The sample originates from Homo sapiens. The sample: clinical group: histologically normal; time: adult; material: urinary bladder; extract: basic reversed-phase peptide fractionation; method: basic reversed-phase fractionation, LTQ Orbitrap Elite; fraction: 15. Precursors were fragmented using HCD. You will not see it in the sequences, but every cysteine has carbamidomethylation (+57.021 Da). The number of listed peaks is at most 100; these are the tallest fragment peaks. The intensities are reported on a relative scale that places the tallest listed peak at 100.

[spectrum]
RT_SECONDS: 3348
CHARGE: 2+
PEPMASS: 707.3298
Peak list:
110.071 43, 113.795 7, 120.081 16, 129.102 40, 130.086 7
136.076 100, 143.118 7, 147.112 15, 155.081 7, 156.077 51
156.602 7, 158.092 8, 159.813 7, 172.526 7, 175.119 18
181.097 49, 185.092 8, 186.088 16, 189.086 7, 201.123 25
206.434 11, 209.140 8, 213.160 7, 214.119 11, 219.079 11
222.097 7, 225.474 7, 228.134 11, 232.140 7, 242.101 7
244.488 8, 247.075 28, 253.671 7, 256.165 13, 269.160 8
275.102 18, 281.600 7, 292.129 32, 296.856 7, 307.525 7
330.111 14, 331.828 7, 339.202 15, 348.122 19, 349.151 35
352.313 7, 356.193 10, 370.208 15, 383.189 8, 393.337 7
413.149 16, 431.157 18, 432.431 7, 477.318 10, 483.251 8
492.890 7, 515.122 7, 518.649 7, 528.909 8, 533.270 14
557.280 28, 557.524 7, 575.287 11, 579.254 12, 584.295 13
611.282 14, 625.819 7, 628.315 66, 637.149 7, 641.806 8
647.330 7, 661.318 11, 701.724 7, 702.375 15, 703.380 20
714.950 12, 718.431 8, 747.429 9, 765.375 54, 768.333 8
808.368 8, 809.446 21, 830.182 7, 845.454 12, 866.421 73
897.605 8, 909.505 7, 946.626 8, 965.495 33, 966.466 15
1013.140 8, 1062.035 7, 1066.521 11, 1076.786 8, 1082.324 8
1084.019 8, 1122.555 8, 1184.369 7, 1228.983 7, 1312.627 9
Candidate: MDTTVTHATSHGR (confidence 0.99)
Elemental formula: C56H92N20O21S
Calculated mass: 1412.6467 Da
Mass error: -1.1 ppm
Bonds covered: 10 of 12
From protein: Basement membrane-specific heparan sulfate proteoglycan core protein (HSPG2, P98160)
Organism: Homo sapiens
Observed mass: 1412.645 Da
Stretches of unproven order: T9-H11
Fragment ions:
| m/z | ion |
|---|---|
| 110.07 | immonium H |
| 158.09 | y1-NH3 |
| 175.12 | y1 |
| 219.08 | a2 |
| 232.14 | y2 |
| 247.08 | b2 |
| 330.11 | b3-H2O |
| 348.12 | b3 |
| 383.19 | y7²⁺ |
| 431.16 | b4-H2O |
| 483.25 | y9²⁺ |
| 557.28 | y5 |
| 575.29 | y11-H2O²⁺ |
| 584.30 | y11²⁺ |
| 611.28 | y6-NH3 |
| 628.32 | y6 |
| 641.81 | y12²⁺ |
| 765.38 | y7 |
| 768.33 | b7-H2O |
| 866.42 | y8 |
| 965.50 | y9 |
| 1066.52 | y10 |